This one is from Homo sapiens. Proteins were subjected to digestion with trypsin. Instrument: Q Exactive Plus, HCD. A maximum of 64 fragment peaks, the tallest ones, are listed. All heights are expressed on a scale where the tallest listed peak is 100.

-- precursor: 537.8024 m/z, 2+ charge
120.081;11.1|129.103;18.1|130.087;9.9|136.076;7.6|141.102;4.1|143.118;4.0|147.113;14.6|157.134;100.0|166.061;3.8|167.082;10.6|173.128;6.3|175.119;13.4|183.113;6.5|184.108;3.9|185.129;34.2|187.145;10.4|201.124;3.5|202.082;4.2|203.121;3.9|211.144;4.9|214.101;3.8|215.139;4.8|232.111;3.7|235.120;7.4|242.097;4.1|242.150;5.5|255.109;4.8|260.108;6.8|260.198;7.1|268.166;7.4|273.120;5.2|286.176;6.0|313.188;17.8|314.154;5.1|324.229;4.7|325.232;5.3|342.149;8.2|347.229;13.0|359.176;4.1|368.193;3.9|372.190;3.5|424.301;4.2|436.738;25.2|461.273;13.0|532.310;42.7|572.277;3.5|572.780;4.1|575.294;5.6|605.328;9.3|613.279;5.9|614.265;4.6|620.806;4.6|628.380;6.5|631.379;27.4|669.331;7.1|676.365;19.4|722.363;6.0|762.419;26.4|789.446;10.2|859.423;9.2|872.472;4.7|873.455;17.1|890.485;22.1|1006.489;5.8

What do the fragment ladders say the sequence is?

With a charge of 2+, the precursor at m/z 537.8024 amounts to 1073.590 Da as a neutral molecule.

Series: y; read from: C-terminus; start: water plus a proton (19.018):
y1 147.113: +128.095 = K
y2 260.198: +113.085 = L/I
y3 347.229: +87.031 = S
y4 461.273: +114.044 = N
y5 532.310: +71.037 = A
y6 631.379: +99.069 = V
y7 762.419: +131.040 = M
y8 890.485: +128.066 = Q
Between the last y ion and the whole peptide (MH+): 184.11 = maybe A + L/I; order not shown

b-ion ladder, read starting at the N-terminus, from a single proton (1.007):
b2 185.129: +184.122 = maybe A + L/I; order not shown
b3 313.188: +128.059 = Q

From these steps alone: <184.122>QMVANSLK. Read L as L or I.

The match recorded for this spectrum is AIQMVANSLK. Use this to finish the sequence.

- AI: calculated 184.121, observed 184.122
Calculated mass 1073.590 Da; observed 1073.590 Da.

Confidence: near certain, 99%
Marked peaks:
- 147.113: y(1)
- 260.198: y(2)
- 347.229: y(3)
- 461.273: y(4)
- 532.310: y(5)
- 631.379: y(6)
- 762.419: y(7)
- 890.485: y(8)
- 185.129: b(2)
- 313.188: b(3)
- 129.103: y(1)-18
- 130.087: y(1)-17
- 872.472: y(8)-18
- 873.455: y(8)-17
- 436.738: y(8)-18^2
- 157.134: a(2)
- 173.128: int SL-28
- 183.113: int SL-18
- 201.124: int SL
- 202.082: int NS
- 232.111: int QM-28
- 242.150: int IQ
- 255.109: int ANS-18
- 260.108: int QM
- 273.120: int ANS
- 359.176: int QMV
- 372.190: int VANS